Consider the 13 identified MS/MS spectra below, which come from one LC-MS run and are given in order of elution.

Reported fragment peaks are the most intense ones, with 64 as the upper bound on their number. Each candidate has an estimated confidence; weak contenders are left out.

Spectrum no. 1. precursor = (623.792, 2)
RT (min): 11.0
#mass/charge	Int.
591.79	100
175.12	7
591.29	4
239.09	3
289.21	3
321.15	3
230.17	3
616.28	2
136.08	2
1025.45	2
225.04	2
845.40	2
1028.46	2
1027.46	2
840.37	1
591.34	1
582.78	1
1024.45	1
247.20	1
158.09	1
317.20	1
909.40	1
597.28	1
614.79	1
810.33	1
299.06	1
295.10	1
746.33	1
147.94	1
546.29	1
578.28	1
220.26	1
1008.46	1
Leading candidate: (+229.16)-SM(+15.99)GEC(+57.02)VYR - highly likely
Molecular formula: C48[13C]4H84N13[15N]O17S2 | Matched intensity: 81%
Annotation:
175.12 y1
597.28 y4
317.20 b1
810.33 b5
909.40 b6
158.09 y1-NH3
321.15 y2-NH3
746.33 b5-CH4SO
845.40 b6-CH4SO
1008.46 b7-CH4SO
289.21 a1
591.79 prec-CH4SO 2+
614.79 prec-H2O 2+
136.08 imm(Y)
230.17 tag ion

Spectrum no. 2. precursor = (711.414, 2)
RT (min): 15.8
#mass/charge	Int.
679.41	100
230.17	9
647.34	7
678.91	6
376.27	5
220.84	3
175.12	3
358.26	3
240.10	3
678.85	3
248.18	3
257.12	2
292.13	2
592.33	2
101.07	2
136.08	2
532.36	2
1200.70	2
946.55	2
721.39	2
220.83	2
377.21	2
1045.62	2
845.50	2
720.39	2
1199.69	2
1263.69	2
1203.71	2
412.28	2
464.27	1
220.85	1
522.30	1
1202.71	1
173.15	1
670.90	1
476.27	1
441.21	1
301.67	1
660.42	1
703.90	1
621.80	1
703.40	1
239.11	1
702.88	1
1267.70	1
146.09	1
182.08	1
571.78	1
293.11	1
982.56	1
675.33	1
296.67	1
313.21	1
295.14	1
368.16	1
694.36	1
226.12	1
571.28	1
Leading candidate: (+229.16)-M(+15.99)VTGQQGVK(+229.16) - highly likely
Molecular formula: C55[13C]8H110N14[15N]2O18S | Matched intensity: 62%
Annotation:
376.27 y1
532.36 y3
660.42 y4
845.50 y6
946.55 y7
1045.62 y8
377.21 b1
476.27 b2
358.26 y1-H2O
412.28 b2-CH4SO
982.56 b8-CH4SO
679.41 prec-CH4SO 2+
101.07 imm(Q)
230.17 tag ion

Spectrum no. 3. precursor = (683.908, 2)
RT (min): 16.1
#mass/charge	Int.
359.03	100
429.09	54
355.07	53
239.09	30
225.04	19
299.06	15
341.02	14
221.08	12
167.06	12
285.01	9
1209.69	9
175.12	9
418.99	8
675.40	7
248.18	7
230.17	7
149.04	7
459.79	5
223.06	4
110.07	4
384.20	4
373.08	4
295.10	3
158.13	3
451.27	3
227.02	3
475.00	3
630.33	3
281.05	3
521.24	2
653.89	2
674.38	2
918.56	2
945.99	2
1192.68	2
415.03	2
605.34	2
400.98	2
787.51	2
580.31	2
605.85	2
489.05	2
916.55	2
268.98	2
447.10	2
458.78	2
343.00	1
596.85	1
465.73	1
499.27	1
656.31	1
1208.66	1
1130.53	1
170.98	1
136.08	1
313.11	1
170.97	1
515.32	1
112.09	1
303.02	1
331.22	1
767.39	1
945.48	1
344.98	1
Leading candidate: (+229.16)-K(+229.16)AEEIYR - highly likely
Molecular formula: C56[13C]8H105N13[15N]2O17 | Matched intensity: 8%
Annotation:
175.12 y1
451.27 y3
580.31 y4
787.51 b3
916.55 b4
458.78 b4 2+
515.32 b5 2+
596.85 b6 2+
675.40 prec-NH3 2+
112.09 imm(R-NH3)
136.08 imm(Y)
230.17 tag ion

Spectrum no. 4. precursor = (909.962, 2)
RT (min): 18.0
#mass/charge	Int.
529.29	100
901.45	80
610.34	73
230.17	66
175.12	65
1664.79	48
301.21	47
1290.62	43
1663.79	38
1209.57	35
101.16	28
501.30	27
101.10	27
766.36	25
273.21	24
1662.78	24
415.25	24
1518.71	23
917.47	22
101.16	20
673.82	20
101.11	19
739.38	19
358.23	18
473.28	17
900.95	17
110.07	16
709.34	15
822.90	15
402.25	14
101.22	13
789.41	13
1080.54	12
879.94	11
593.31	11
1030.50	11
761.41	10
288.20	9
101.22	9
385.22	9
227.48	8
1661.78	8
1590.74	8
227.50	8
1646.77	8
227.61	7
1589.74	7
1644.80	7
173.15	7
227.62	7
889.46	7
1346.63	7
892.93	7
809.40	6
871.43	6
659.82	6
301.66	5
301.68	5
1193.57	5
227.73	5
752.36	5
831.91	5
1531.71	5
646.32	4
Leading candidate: (+229.16)-AGGNPYQYEHANIR - almost certain
Molecular formula: C77[13C]4H120N23[15N]O24 | Matched intensity: 71%
Annotation:
175.12 y1
288.20 y2
402.25 y3
473.28 y4
610.34 y5
739.38 y6
1030.50 y8
1193.57 y9
1290.62 y10
1518.71 y13
301.21 b1
358.23 b2
415.25 b3
529.29 b4
789.41 b6
917.47 b7
1080.54 b8
1209.57 b9
1346.63 b10
673.82 b10 2+
709.34 b11 2+
1531.71 b12
766.36 b12 2+
1644.80 b13
822.90 b13 2+
385.22 y3-NH3
593.31 y5-NH3
273.21 a1
501.30 a4
761.41 a6
900.95 prec-H2O 2+
901.45 prec-NH3 2+
110.07 imm(H)
230.17 tag ion

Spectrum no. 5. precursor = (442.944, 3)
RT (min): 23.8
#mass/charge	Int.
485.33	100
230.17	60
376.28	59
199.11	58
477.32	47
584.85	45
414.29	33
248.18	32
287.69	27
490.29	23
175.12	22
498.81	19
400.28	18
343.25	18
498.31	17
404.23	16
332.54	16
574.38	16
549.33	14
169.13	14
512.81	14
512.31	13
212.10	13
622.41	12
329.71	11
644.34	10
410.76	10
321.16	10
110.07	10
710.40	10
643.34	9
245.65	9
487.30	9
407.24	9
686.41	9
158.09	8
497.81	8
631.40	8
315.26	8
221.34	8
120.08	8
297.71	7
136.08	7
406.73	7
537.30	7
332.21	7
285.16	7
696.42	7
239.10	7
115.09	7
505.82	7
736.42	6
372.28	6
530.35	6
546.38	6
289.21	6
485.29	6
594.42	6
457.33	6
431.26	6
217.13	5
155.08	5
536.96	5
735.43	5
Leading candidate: (+229.16)-IAAPNGPTK(+229.16) - almost certain
Molecular formula: C54[13C]8H105N13[15N]2O16 | Matched intensity: 40%
Annotation:
376.28 y1
477.32 y2
574.38 y3
287.69 y3 2+
631.40 y4
343.25 b1
414.29 b2
485.33 b3
696.42 b5
735.43 b6-H2O
736.42 b6-NH3
315.26 a1
457.33 a3
230.17 tag ion

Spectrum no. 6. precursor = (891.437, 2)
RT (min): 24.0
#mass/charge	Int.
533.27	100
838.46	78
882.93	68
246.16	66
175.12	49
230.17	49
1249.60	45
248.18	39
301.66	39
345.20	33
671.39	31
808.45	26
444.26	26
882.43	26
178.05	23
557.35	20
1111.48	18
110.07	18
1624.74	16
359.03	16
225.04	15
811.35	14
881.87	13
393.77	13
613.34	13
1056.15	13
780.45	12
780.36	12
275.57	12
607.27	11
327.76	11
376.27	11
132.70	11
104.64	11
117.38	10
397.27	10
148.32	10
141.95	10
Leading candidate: (+229.16)-DVLNHYYDTGEAR - almost certain
Molecular formula: C75[13C]4H117N20[15N]O26 | Matched intensity: 60%
Annotation:
175.12 y1
246.16 y2
533.27 y5
811.35 y7
1111.48 y9
345.20 b1
444.26 b2
557.35 b3
671.39 b4
808.45 b5
1249.60 b8
780.45 a5
882.43 prec-H2O 2+
882.93 prec-NH3 2+
110.07 imm(H)
230.17 tag ion

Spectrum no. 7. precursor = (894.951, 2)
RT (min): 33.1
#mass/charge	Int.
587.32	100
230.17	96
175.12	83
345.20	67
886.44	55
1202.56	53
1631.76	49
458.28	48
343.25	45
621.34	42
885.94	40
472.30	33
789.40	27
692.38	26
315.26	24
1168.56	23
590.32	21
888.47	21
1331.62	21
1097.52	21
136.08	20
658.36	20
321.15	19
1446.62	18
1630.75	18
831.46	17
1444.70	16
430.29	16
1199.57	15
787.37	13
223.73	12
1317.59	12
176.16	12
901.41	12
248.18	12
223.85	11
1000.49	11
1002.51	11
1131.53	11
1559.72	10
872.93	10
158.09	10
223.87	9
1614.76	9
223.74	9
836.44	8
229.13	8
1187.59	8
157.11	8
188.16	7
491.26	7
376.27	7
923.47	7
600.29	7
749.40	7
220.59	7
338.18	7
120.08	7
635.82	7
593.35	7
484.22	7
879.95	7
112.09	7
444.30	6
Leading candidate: (+229.16)-DLYAGSSFEVSSAAR - almost certain
Molecular formula: C75[13C]4H122N19[15N]O27 | Matched intensity: 50%
Annotation:
175.12 y1
491.26 y5
590.32 y6
1097.52 y11
1168.56 y12
1331.62 y13
1444.70 y14
345.20 b1
458.28 b2
621.34 b3
692.38 b4
749.40 b5
836.44 b6
923.47 b7
1199.57 b9
157.11 y1-H2O
158.09 y1-NH3
229.13 y2-NH3
430.29 a2
593.35 a3
885.94 prec-H2O 2+
886.44 prec-NH3 2+
112.09 imm(R-NH3)
120.08 imm(F)
136.08 imm(Y)
230.17 tag ion
Another precursor seems to contribute: (+229.16)-LEDAMVNGQTYYR, charge 2, m/z 894.94; its peaks: y2 338.18, b2 472.30, b3 587.32, b4 658.36, y6 787.37, b5 789.40, b6 888.47, y7 901.41, y8 1000.49, b7 1002.51, y9 1131.53, b9 1187.59, y10 1202.56, y11 1317.59, y12 1446.62, b12 1614.76

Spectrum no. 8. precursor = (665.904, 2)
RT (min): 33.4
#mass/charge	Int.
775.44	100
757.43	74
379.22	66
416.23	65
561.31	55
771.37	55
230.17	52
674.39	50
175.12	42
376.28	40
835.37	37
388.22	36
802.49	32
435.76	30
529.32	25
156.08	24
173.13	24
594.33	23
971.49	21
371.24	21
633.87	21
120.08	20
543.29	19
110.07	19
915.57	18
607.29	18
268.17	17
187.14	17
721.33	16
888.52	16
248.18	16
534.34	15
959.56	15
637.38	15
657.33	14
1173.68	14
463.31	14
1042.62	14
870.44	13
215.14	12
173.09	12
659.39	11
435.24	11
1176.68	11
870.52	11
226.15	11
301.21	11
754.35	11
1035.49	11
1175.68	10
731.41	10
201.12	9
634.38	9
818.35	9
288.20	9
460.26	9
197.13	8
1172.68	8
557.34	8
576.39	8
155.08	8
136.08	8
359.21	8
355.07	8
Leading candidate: (+229.16)-ADLPESLK(+229.16) - highly likely
Molecular formula: C54[13C]8H105N11[15N]2O18 | Matched intensity: 18%
Annotation:
376.28 y1
576.39 y3
802.49 y5
915.57 y6
301.21 b1
416.23 b2
529.32 b3
230.17 tag ion

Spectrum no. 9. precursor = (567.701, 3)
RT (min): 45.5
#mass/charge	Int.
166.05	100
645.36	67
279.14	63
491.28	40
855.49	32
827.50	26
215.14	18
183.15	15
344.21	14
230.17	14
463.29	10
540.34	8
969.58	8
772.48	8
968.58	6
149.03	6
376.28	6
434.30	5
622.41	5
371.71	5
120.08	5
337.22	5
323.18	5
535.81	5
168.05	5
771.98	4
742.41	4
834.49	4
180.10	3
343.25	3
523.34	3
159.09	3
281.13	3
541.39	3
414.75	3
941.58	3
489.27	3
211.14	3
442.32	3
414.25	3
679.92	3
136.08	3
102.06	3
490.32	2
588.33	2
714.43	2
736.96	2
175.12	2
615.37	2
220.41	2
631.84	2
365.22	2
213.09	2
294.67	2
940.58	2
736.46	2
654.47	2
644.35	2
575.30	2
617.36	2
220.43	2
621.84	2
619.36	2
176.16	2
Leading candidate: (+229.16)-LVVLGRPDVFK(+229.16) - highly likely
Molecular formula: C75[13C]8H139N17[15N]2O18 | Matched intensity: 11%
Annotation:
376.28 y1
523.34 y2
622.41 y3
834.49 y5
679.92 y10 2+
343.25 b1
442.32 b2
541.39 b3
654.47 b4
434.30 b6 2+
540.34 b8 2+
120.08 imm(F)
230.17 tag ion

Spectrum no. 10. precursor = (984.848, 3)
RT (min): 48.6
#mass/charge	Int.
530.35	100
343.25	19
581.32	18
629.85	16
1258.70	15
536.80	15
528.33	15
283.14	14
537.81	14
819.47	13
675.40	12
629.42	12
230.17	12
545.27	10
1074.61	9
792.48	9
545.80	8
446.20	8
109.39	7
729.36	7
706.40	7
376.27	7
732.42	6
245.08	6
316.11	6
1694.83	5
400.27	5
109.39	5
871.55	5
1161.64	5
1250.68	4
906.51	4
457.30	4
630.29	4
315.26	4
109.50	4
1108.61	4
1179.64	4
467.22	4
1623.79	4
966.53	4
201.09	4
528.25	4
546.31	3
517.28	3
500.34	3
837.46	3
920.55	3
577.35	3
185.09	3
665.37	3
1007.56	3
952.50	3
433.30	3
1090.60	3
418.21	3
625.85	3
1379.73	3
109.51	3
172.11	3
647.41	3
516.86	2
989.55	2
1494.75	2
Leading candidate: (+229.16)-FSIELSTTAAEDEAPSPGQYVPGK(+229.16) - almost certain
Molecular formula: C126[13C]8H208N28[15N]2O44 | Matched intensity: 66%
Annotation:
376.27 y1
433.30 y2
530.35 y3
629.42 y4
792.48 y5
1074.61 y8
537.81 y8 2+
1161.64 y9
581.32 y9 2+
1258.70 y10
629.85 y10 2+
665.37 y11 2+
577.35 b3
706.40 b4
906.51 b6
1007.56 b7
1108.61 b8
1179.64 b9
1250.68 b10
1379.73 b11
1494.75 b12
1623.79 b13
1694.83 b14
989.55 b7-H2O
1090.60 b8-H2O
185.09 int. PS
201.09 int. AE
245.08 int. ED
283.14 int. PGQ
316.11 int. AED
446.20 int. PGQY
467.22 int. PSPGQ
545.27 int. PGQYV
630.29 int. PSPGQY
230.17 tag ion

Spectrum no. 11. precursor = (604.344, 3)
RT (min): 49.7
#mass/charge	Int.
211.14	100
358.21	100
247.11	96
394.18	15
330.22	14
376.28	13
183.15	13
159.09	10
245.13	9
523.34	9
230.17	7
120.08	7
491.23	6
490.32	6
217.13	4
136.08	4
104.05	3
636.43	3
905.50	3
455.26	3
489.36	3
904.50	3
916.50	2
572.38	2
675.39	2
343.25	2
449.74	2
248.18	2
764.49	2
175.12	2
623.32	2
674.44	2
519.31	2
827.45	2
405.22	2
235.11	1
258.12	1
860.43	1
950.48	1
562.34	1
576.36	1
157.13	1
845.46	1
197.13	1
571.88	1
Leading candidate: (+229.16)-LVDNSSAMGALFK(+229.16) - highly likely
Molecular formula: C75[13C]8H137N17[15N]2O23S | Matched intensity: 11%
Annotation:
376.28 y1
523.34 y2
636.43 y3
764.49 y5
343.25 b1
845.46 b6
916.50 b7
827.45 b6-H2O
104.05 imm(M)
120.08 imm(F)
230.17 tag ion

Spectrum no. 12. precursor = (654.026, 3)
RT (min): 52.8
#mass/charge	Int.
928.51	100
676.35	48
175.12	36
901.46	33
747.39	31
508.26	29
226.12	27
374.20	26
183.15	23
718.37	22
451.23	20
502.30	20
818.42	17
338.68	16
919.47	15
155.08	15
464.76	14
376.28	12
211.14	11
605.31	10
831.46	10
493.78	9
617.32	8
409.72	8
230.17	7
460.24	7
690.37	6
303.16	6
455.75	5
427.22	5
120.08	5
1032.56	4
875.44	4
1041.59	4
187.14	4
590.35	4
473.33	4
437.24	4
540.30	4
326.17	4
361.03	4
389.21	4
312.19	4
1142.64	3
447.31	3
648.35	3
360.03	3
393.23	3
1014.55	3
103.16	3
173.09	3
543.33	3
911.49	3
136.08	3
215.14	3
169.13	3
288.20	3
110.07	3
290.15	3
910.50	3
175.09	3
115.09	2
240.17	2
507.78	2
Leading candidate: (+229.16)-YDPAAATLPLTDLVDR - almost certain
Molecular formula: C85[13C]4H143N20[15N]O28 | Matched intensity: 72%
Annotation:
175.12 y1
290.15 y2
389.21 y3
502.30 y4
617.32 y5
718.37 y6
831.46 y7
928.51 y8
464.76 y8 2+
1041.59 y9
1142.64 y10
393.23 b1
508.26 b2
605.31 b3
676.35 b4
747.39 b5
818.42 b6
919.47 b7
1032.56 b8
910.50 y8-H2O
911.49 y8-NH3
455.75 y8-H2O 2+
901.46 b7-H2O
1014.55 b8-H2O
648.35 prec-NH3 3+
155.08 int. AT-H2O
173.09 int. AT
183.15 int. LP-CO
187.14 int. TL-CO
211.14 int. LP
215.14 int. TL
312.19 int. TLP
427.22 int. PLTD
540.30 int. PLTDL
136.08 imm(Y)
230.17 tag ion

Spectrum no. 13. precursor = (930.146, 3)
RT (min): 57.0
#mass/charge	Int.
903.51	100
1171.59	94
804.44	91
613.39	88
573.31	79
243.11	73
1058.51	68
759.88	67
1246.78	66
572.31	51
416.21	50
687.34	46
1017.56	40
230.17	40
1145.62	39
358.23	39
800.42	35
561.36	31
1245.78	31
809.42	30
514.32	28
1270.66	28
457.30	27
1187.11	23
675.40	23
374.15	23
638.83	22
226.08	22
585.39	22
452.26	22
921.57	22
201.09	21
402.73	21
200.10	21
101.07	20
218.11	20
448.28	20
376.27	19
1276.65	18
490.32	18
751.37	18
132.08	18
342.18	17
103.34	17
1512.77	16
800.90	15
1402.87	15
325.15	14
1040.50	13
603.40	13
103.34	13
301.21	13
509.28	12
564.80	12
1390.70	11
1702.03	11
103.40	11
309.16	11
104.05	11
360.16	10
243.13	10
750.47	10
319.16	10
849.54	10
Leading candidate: (+229.16)-AFLNEVNQMNQVIEELDRPTQA - almost certain
Molecular formula: C117[13C]4H195N32[15N]O40S | Matched intensity: 56%
Annotation:
218.11 y2
319.16 y3
416.21 y4
572.31 y5
687.34 y6
800.42 y7
1058.51 y9
1171.59 y10
1270.66 y11
1512.77 y13
301.21 b1
448.28 b2
561.36 b3
675.40 b4
804.44 b5
903.51 b6
1017.56 b7
1145.62 b8
1276.65 b9
1390.70 b10
1187.11 b18 2+
200.10 y2-H2O
201.09 y2-NH3
1040.50 y9-H2O
243.11 int. NQ
243.13 int. IE
342.18 int. VNQ
374.15 int. NQM
101.07 imm(Q)
104.05 imm(M)
230.17 tag ion
Another precursor seems to contribute: (+229.16)-QVGVPSLVVFLNK(+229.16), charge 2, m/z 929.58; its peaks: y1 376.27, b2 457.30, y2 490.32, b3 514.32, y3 603.40, b4 613.39, y4 750.47, y5 849.54, y9 1245.78

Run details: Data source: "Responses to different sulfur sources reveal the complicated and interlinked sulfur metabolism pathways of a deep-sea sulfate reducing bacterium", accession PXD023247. In terms of species, the sample is from Oceanidesulfovibrio marinus. Conditions of this sample: run type: fraction series; strain: CS1; material: cells. Digestion was done with trypsin. The peptide ions were fragmented by HCD; the mass spectrometer was Q Exactive Plus.